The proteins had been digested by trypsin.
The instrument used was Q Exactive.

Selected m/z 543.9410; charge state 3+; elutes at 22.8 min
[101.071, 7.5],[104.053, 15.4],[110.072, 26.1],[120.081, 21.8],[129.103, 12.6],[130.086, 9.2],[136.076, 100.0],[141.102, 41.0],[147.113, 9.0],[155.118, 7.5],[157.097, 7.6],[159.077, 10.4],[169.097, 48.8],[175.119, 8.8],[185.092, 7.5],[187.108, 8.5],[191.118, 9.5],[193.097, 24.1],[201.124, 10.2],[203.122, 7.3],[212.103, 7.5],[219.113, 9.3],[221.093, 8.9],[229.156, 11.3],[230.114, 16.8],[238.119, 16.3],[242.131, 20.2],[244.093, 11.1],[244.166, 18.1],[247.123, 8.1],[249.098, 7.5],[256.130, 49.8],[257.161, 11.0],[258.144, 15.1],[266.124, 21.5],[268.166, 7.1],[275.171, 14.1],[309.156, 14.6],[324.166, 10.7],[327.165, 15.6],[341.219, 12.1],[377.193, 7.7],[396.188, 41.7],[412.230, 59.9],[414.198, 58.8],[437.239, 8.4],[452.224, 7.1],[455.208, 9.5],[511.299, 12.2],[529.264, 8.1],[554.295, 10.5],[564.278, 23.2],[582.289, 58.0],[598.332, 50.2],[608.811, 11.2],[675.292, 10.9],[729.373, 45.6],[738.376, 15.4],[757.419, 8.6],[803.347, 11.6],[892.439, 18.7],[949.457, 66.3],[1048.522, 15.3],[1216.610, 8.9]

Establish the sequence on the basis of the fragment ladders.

The precursor's neutral mass is 1628.801 Da, given m/z 543.9410 and charge 3+.

y series | from C-terminus | start H2O + H+ (19.018):
y1 147.113: +128.095 = K
y2 275.171: +128.058 = Q
y3 412.230: +137.059 = H
y4 511.299: +99.069 = V
y5 598.332: +87.033 = S
y6 729.373: +131.041 = M
y7 892.439: +163.066 = Y
y8 949.457: +57.018 = G
y9 1048.522: +99.065 = V
y11 1216.610: +168.088 = a gap that may be A + P (this step gives no order)
Subtract the last y ion from the whole peptide (MH+): 413.20 = a stretch of undetermined residues

b series, N-terminal residue first, counted from a proton (1.007):
b2 169.097: +168.090 = a gap that may be A + P (this step gives no order)
b3 256.130: +87.033 = S
b4 327.165: +71.035 = A
b5 414.198: +87.033 = S
b7 582.289: +168.091 = a gap that may be A + P (this step gives no order)
b? 738.376: +156.087 = a gap that may be R, or G + V (this step gives no order)

So far the sequence reads {168.090}SAS{168.091}VGYMSVHQK, with masses in place of the unread parts.

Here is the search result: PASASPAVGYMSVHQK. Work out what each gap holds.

168.090 = PA (calculated 168.090)
168.091 = PA (calculated 168.090)
The peptide's calculated mass is 1628.798 Da.

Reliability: 99%
Identified fragments: imm(Q) = 101.071, imm(M) = 104.053, imm(H) = 110.072, y1-H2O = 129.103, y1-NH3 = 130.086, imm(Y) = 136.076, a2 = 141.102, y1 = 147.113, internal VG = 157.097, internal AS = 159.077, b2 = 169.097, internal SP = 185.092, internal SV = 187.108, internal GY-CO = 193.097, internal ASA-H2O = 212.103, internal GY = 221.093, internal ASA = 230.114, b3-H2O = 238.119, b3 = 256.130, y2-H2O = 257.161, y2-NH3 = 258.144, internal HQ = 266.124, internal PAV = 268.166, y2 = 275.171, b4-H2O = 309.156, internal SVH = 324.166, b4 = 327.165, b5-H2O = 396.188, y3 = 412.230, b5 = 414.198, internal SVHQ = 452.224, internal MSVH = 455.208, y4 = 511.299, a7 = 554.295, b7-H2O = 564.278, b7 = 582.289, y5 = 598.332, y11 2+ = 608.811, y6 = 729.373, b9 = 738.376, y7 = 892.439, y8 = 949.457, y9 = 1048.522, y11 = 1216.610